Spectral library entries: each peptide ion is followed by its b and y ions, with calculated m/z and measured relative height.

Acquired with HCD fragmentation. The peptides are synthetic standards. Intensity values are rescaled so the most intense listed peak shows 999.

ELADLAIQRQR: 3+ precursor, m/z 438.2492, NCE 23
243.134 30 b2+
294.172 20 y4++
350.714 100 y5++
386.233 320 y6++
442.775 380 y7++
500.288 609 y8++
535.807 999 y9++
592.349 30 y10++

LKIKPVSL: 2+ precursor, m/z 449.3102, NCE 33
132.102 390 y1+
219.134 400 y2+
242.186 380 b2+
355.270 150 b3+
383.763 30 b7++
392.768 280 y7++
415.255 999 y4+
483.365 60 b4+
543.350 320 y5+
656.434 589 y6+
679.487 160 b6+
766.519 90 b7+
784.529 230 y7+

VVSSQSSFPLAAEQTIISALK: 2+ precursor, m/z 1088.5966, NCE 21
199.144 20 b2+
260.197 41 y2+
331.234 41 y3+
418.266 184 y4+
501.267 122 b5+
531.350 143 y5+
588.299 82 b6+
644.434 41 y6+
675.331 82 b7+
745.482 41 y7+
822.399 408 b8+
873.540 41 y8+
902.496 41 y17++
946.012 61 y18++
989.528 163 y19++
1002.583 102 y9+
1032.536 61 b10+
1073.620 224 y10+
1103.573 82 b11+
1144.657 143 y11+
1174.610 41 b12+
1257.741 20 y12+
1354.794 999 y13+
1501.862 143 y14+
1588.895 102 y15+
1675.927 102 y16+
1758.927 20 b17+

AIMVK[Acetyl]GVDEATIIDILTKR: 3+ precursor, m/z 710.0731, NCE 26
175.119 20 y1+
185.128 300 b2+
316.169 270 b3+
404.262 30 y3+
415.237 100 b4+
429.774 10 y7++
517.346 30 y4+
579.297 20 b11++
585.343 90 b5+
630.430 50 y5+
636.880 30 y11++
694.393 120 y12++
743.927 70 y13++
745.457 90 y6+
772.438 999 y14++
857.491 999 y15++
907.025 509 y16++
971.625 50 y8+
972.545 599 y17++
1072.672 50 y9+
1143.710 40 y10+
1272.752 20 y11+

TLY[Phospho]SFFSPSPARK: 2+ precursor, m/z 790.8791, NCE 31
147.113 50 y1+
215.139 260 b2+
303.214 30 y2+
328.198 10 y6++
458.169 390 b3+
471.304 220 y4+
545.201 210 b4+
558.336 80 y5+
562.298 30 y10++
655.389 909 y6+
683.813 340 y11++
692.269 100 b5+
740.355 130 y12++
742.421 999 y7+
839.338 50 b6+
889.489 619 y8+
926.370 30 b7+
1036.557 280 y9+
1123.589 480 y10+
1366.619 350 y11+

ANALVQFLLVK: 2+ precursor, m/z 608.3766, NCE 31
147.113 110 y1+
186.087 669 b2+
246.181 90 y2+
257.124 779 b3+
359.265 170 y3+
370.208 150 b4+
374.242 50 y6++
423.776 30 y7++
469.277 40 b5+
472.349 90 y4+
619.418 180 y5+
747.476 519 y6+
846.545 999 y7+
857.488 20 b8+
959.629 400 y8+
1030.666 370 y9+

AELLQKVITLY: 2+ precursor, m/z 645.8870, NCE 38
182.081 529 y1+
201.087 999 b2+
295.165 250 y2+
314.171 639 b3+
342.208 20 b6++
396.213 20 y3+
427.255 160 b4+
509.297 10 y4+
555.314 140 b5+
736.460 50 y6+
782.477 430 b7+
864.519 40 y7+
895.561 120 b8+
977.603 20 y8+
996.609 80 b9+

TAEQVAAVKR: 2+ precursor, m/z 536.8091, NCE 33
173.092 450 b2+
175.119 300 y1+
302.135 150 b3+
303.214 80 y2+
386.245 50 y7++
402.282 120 y3+
430.193 150 b4+
450.767 160 y8++
473.319 230 y4+
486.285 130 y9++
529.262 60 b5+
544.357 999 y5+
643.425 639 y6+
771.484 519 y7+
900.526 450 y8+
971.563 30 y9+

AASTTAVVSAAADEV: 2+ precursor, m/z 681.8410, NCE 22
118.086 180 y1+
247.129 170 y2+
362.156 180 y3+
432.209 140 b5+
433.193 160 y4+
503.246 260 b6+
504.230 320 y5+
575.267 170 y6+
602.314 899 b7+
662.299 919 y7+
701.383 490 b8+
761.368 999 y8+
788.415 120 b9+
860.436 240 y9+
930.489 190 b11+
1001.526 140 b12+
1116.553 150 b13+

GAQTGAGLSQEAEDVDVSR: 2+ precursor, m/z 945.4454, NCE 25
129.066 40 b2+
175.119 40 y1+
257.124 100 b3+
262.151 190 y2+
358.172 140 b4+
361.219 130 y3+
415.194 70 b5+
476.246 300 y4+
486.231 150 b6+
543.252 70 b7+
575.315 110 y5+
656.336 240 b8+
690.342 180 y6+
738.352 20 y14++
743.368 100 b9+
766.863 90 y15++
817.387 310 y16++
819.384 170 y7+
871.427 40 b10+
881.416 230 y17++
890.421 270 y8+
1000.469 70 b11+
1019.464 290 y9+
1071.506 40 b12+
1147.523 270 y10+
1200.549 60 b13+
1234.555 999 y11+
1315.576 30 b14+
1347.639 180 y12+
1404.660 739 y13+
1414.645 100 b15+
1475.697 220 y14+
1529.671 40 b16+
1532.719 360 y15+
1628.740 40 b17+
1633.766 150 y16+